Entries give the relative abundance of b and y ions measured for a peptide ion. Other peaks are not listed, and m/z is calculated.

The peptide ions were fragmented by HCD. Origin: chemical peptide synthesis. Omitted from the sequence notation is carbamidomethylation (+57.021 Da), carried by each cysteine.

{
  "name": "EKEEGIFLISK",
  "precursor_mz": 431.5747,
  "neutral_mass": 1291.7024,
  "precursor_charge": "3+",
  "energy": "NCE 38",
  "MZ": [147.113,230.660,234.145,258.145,304.194,347.229,387.187,460.313,516.230,573.251,607.381,686.336,833.404],
  "I": [28,1,100,9,1,44,6,25,2,5,16,2,1],
  "label": ["y1","y4++","y2","b2","y5++","y3","b3","y4","b4","b5","y5","b6","b7"]
}

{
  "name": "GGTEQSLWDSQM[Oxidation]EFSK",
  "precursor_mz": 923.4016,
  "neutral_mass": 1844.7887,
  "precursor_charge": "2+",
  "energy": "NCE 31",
  "MZ": [147.113,216.098,234.145,345.140,381.213,510.256,657.291,785.350,872.382,987.409,1173.488,1286.572,1373.604],
  "I": [24,39,39,25,38,11,13,9,47,94,100,27,44],
  "label": ["y1","b3","y2","b4","y3","y4","y5","y6","y7","y8","y9","y10","y11"]
}

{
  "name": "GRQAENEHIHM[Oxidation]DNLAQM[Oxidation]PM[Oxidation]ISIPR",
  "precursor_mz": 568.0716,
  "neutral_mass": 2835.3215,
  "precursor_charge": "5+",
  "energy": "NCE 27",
  "MZ": [175.119,207.116,272.172,385.256,391.523,413.226,415.234,440.535,461.710,472.288,478.877,488.751,516.892,518.252,542.268,552.781,554.586,578.266,585.372,586.781,588.299,620.952,644.841,656.311,669.964,717.813,774.834,829.460,831.376,832.387,866.895,930.924,1004.442],
  "I": [6,5,19,11,2,4,79,5,10,100,18,5,59,6,8,7,59,55,95,14,6,79,4,4,62,6,34,31,17,7,31,16,4],
  "label": ["y1","b4++","y2","y3","b10+++","b4","y7++","b11+++","b8++","y4","b12+++","y8++","b13+++","b9++","b5","y9++","b14+++","b15+++","y5","b10++","y10++","b16+++","y11++","b6","b17+++","b12++","b13++","y7","b14++","y21+++","b15++","b16++","b17++"]
}

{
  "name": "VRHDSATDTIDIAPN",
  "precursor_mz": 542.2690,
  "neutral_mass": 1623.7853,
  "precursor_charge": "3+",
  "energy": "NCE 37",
  "MZ": [133.061,230.114,254.635,256.177,298.151,301.151,333.670,384.193,393.236,441.707,492.231,508.263,548.773,595.295,606.286,662.828,666.332,767.379,882.406,983.454,1096.538,1211.565],
  "I": [10,100,1,3,3,3,3,4,2,30,25,7,2,3,31,1,9,5,15,9,1,22],
  "label": ["y1","y2","b4++","b2","b5++","y3","b6++","b7++","b3","b8++","b9++","b4","b10++","b5","b11++","b12++","b6","b7","b8","b9","b10","b11"]
}

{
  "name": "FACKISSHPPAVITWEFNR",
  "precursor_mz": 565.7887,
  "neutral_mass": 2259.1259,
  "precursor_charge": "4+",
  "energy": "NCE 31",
  "MZ": [175.119,219.113,289.162,376.180,379.143,426.704,436.230,466.226,503.934,565.273,565.961,585.306,598.798,620.323,648.332,681.347,704.874,707.354,733.881,751.352,755.398,848.437,852.400,931.445,965.484],
  "I": [21,12,6,11,11,5,76,6,5,94,25,5,37,8,100,3,38,3,12,60,16,3,28,22,4],
  "label": ["y1","b2","y2","y5++","b3","y6++","y3","b8++","b14+++","y4","b15+++","y15+++","b11++","b5","b12++","y17+++","b13++","b6","y12++","y5","b14++","b15++","y6","b8","y7"]
}

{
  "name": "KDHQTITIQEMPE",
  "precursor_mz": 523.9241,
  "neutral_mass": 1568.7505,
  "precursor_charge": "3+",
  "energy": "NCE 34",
  "MZ": [148.060,244.129,245.113,362.193,376.154,381.188,412.717,469.259,509.247,533.288,597.809,610.294,663.330,723.378,824.426,937.510,1065.569,1194.611],
  "I": [45,5,100,1,1,1,6,6,2,12,11,1,1,4,4,5,1,2],
  "label": ["y1","b2","y2","b6++","y3","b3","b7++","b8++","b4","b9++","b10++","b5","b11++","b6","b7","b8","b9","b10"]
}

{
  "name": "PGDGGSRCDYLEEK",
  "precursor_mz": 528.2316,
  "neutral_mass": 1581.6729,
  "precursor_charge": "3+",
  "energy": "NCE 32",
  "MZ": [147.113,155.081,270.108,276.155,405.198,451.675,533.206,589.748,628.782,654.270,657.293,681.345,714.807,743.317,1065.405],
  "I": [34,17,6,24,6,16,14,6,4,12,29,4,22,100,7],
  "label": ["y1","b2","b3","y2","y3","b9++","b10++","b11++","y10++","b12++","y11++","y5","y12++","y13++","b10"]
}

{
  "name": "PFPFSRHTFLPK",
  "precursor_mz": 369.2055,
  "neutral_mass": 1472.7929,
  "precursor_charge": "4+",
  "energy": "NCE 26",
  "MZ": [122.586,147.113,244.166,245.128,290.485,303.186,324.168,357.250,366.695,373.191,410.565,435.224,459.587,485.748,489.250,493.283,504.318,559.283,566.817,605.366,615.343,732.383],
  "I": [1,24,77,36,8,7,5,24,3,6,100,11,24,19,3,16,10,23,31,3,27,2],
  "label": ["y2++","y1","y2","b2","b7+++","y5++","b8+++","y3","b6++","b9+++","y10+++","b7++","y11+++","b8++","b4","y8++","y4","b9++","y9++","y5","y10++","b6"]
}

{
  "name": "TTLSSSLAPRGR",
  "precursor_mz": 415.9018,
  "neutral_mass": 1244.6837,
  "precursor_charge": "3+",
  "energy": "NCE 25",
  "MZ": [175.119,203.103,232.140,243.151,278.669,316.187,335.211,378.727,403.219,422.243,465.759,485.294,507.783,522.301,556.331,572.825,669.415,756.448,843.480,930.512],
  "I": [1,12,1,1,1,1,1,2,1,12,61,1,1,100,1,14,1,1,1,1],
  "label": ["y1","b2","y2","y4++","y5++","b3","y6++","y7++","b4","y8++","y9++","y4","b10++","y10++","y5","y11++","y6","y7","y8","y9"]
}

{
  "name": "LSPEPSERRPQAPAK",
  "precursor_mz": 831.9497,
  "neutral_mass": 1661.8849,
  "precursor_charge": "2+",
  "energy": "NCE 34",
  "MZ": [147.113,315.203,462.280,611.351,618.844,639.333,674.852,723.378,731.892,758.897,1236.681,1462.776],
  "I": [13,22,17,18,100,15,13,34,25,21,10,10],
  "label": ["y1","y3","y8++","y6","y11++","b11++","b12++","b13++","y13++","b14++","y11","y13"]
}

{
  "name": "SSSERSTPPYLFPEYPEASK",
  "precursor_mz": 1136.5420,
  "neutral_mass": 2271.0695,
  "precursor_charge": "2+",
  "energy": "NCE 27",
  "MZ": [147.113,234.145,305.182,531.277,603.293,634.279,694.341,735.327,920.436,941.473,1019.973,1067.504,1092.496,1180.589,1205.580,1352.648,1537.757,1578.743,1741.807,1967.902],
  "I": [6,10,12,73,7,5,26,37,100,14,6,31,16,6,37,99,25,24,35,6],
  "label": ["y1","y2","y3","y5","b11++","b6","y6","b7","y8","y16++","b18++","y9","b10","y10","b11","b12","y13","b14","b15","b17"]
}

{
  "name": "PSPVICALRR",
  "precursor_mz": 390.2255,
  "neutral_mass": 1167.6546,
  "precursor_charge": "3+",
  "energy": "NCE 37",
  "MZ": [175.119,185.092,331.220,338.190,394.732,444.266,492.792,515.341,536.308,675.372,788.456,887.524],
  "I": [100,56,2,16,56,59,74,11,37,27,16,6],
  "label": ["y1","b2","y2","y5++","y6++","y7++","y8++","y4","y9++","y5","y6","y7"]
}

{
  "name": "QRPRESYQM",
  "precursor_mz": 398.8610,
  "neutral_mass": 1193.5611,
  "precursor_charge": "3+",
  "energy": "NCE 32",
  "MZ": [150.058,269.664,285.167,334.185,377.701,459.233,523.262,754.395,917.459],
  "I": [94,8,27,28,100,92,33,9,8],
  "label": ["y1","b4++","b2","b5++","b6++","b7++","b8++","b6","b7"]
}